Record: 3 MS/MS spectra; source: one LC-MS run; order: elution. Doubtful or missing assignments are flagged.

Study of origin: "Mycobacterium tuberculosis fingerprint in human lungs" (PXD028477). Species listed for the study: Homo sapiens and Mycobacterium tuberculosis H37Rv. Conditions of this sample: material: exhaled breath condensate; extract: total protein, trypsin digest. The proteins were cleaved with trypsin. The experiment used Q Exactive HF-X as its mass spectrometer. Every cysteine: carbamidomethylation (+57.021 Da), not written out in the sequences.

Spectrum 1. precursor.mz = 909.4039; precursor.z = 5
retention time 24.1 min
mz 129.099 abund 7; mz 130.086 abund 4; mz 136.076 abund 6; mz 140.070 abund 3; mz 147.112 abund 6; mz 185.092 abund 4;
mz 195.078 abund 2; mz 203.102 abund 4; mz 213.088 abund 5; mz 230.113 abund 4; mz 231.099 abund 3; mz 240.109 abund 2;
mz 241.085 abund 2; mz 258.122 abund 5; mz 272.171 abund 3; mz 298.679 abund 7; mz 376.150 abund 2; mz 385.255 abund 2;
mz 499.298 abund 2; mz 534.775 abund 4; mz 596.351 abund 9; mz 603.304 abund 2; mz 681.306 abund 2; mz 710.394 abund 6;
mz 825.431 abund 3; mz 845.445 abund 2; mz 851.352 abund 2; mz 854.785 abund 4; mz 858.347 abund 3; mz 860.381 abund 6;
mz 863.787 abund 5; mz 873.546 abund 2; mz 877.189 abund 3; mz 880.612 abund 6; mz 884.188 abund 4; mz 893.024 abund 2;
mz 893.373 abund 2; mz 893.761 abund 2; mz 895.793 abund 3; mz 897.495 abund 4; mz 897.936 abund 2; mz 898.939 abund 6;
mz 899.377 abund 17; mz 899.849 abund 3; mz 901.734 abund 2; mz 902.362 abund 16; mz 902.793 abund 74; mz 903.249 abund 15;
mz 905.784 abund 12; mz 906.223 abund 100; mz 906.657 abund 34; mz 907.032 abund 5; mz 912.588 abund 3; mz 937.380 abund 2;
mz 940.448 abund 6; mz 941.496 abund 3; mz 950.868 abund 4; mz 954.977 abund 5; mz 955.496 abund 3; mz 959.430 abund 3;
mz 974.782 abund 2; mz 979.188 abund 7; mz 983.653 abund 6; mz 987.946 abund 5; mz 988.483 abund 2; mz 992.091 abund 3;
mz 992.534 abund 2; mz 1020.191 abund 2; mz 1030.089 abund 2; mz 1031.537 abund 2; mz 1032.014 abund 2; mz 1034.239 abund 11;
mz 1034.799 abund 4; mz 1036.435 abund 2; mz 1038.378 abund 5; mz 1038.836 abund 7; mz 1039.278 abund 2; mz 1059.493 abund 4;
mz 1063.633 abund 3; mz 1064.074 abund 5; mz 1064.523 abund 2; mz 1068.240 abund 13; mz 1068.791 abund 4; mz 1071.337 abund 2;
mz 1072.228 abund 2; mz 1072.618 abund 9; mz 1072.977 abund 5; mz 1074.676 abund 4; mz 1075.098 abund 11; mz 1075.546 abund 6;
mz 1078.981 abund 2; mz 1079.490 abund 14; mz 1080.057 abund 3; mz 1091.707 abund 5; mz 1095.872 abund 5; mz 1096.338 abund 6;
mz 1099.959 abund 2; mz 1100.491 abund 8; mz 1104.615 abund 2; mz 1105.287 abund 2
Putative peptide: unassigned
Neutral mass: 4541.983 Da

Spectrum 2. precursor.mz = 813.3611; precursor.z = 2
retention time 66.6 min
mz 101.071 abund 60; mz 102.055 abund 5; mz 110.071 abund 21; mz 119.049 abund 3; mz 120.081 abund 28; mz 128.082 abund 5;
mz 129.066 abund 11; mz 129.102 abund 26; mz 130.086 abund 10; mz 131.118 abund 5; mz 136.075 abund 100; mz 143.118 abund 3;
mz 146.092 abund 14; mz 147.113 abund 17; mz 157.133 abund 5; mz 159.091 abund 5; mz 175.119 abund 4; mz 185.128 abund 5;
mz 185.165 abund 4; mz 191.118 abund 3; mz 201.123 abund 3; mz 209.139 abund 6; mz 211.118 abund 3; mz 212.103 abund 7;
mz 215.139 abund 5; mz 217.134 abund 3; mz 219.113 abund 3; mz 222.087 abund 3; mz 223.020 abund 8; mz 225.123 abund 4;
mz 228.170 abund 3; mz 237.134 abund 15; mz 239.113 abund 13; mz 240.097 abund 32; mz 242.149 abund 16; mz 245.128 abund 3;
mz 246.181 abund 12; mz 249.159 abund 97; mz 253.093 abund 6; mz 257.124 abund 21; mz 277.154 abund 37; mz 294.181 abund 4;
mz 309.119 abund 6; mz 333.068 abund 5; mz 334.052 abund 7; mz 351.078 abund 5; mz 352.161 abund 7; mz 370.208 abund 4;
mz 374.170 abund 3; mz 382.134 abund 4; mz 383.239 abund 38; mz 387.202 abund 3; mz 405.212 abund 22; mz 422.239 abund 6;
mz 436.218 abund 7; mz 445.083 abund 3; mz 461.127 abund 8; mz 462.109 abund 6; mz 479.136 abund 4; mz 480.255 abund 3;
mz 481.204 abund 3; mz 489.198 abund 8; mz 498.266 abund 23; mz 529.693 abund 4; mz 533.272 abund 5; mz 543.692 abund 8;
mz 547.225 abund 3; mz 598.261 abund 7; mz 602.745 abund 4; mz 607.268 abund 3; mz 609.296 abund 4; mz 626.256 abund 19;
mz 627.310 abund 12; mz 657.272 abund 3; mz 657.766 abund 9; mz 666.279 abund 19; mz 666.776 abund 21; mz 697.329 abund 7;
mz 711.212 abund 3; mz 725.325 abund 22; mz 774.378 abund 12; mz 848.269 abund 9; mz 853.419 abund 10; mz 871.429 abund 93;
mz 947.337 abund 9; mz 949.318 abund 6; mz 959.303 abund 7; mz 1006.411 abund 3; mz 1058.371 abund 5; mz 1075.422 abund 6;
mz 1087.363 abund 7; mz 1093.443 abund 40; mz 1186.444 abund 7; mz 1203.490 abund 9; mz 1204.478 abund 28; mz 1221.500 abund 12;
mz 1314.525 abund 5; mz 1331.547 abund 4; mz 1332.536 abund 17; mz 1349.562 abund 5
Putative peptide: unknown
Neutral mass: 1624.708 Da

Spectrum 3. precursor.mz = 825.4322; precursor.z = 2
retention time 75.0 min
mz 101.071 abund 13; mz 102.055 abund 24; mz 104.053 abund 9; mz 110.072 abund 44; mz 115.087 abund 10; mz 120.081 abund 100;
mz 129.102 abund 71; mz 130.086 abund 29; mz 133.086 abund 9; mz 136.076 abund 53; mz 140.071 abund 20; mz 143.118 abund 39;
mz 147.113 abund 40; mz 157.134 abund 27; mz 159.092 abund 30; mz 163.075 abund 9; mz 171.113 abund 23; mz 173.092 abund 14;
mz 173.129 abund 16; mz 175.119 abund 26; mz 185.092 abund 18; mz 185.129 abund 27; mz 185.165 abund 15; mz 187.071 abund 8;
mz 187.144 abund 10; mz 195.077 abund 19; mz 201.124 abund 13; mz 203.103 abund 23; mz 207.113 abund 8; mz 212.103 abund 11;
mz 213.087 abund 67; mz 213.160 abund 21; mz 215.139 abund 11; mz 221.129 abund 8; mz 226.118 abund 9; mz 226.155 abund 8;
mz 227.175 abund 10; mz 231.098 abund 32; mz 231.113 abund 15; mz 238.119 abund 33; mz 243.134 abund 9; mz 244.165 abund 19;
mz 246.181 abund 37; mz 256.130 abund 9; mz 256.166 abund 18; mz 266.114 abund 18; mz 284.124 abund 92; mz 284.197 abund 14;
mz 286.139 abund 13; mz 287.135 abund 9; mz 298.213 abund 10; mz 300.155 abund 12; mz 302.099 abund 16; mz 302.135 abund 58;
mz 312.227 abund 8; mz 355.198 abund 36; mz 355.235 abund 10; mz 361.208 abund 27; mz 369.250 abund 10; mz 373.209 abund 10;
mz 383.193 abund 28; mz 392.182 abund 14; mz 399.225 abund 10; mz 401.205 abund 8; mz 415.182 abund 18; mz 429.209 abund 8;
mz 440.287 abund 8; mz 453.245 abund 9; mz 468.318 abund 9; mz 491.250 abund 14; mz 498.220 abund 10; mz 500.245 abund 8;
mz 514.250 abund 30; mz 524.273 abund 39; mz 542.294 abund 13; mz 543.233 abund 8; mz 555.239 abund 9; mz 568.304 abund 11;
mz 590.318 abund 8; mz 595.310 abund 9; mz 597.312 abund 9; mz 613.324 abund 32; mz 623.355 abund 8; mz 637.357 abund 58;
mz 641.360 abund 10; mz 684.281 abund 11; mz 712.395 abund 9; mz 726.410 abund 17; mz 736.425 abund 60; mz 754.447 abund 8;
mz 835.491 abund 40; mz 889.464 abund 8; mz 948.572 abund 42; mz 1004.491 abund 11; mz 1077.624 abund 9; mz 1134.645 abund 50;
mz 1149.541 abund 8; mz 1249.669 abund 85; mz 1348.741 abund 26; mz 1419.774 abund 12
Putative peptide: ETAVDGELVVLYDVK
Confidence: 0.99
Mods: none
Elemental formula: C74H120N16O26
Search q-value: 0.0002
Taxon: Homo sapiens
Neutral mass: 1648.850 Da
Order taken from the database: E1-T2
Assignments:
m/z 102.06: a1
m/z 129.10: y1-H2O
m/z 130.09: y1-NH3
m/z 136.08: imm(Y)
m/z 143.12: internal AV-CO
m/z 147.11: y1
m/z 171.11: internal AV
m/z 173.09: internal TA
m/z 185.17: internal LV-CO
m/z 187.07: internal GE
m/z 203.10: a2
m/z 213.09: b2-H2O
m/z 213.16: internal LV
m/z 215.14: internal EL-CO
m/z 231.10: b2
m/z 243.13: internal EL
m/z 246.18: y2
m/z 284.12: b3-H2O
m/z 286.14: internal AVD
m/z 300.16: internal GEL
m/z 302.10: internal DGE
m/z 302.14: b3
m/z 312.23: internal LVV
m/z 361.21: y3
m/z 373.21: a4
m/z 383.19: b4-H2O
m/z 392.18: internal LYD
m/z 399.23: internal GELV
m/z 401.21: b4
m/z 415.18: internal DGEL
m/z 491.25: internal VLYD
m/z 498.22: b5-H2O
m/z 524.27: y4
m/z 555.24: b6-H2O
m/z 637.36: y5
m/z 684.28: b7-H2O
m/z 736.43: y6
m/z 835.49: y7
m/z 948.57: y8
m/z 1077.62: y9
m/z 1134.65: y10
m/z 1249.67: y11
m/z 1348.74: y12
m/z 1419.77: y13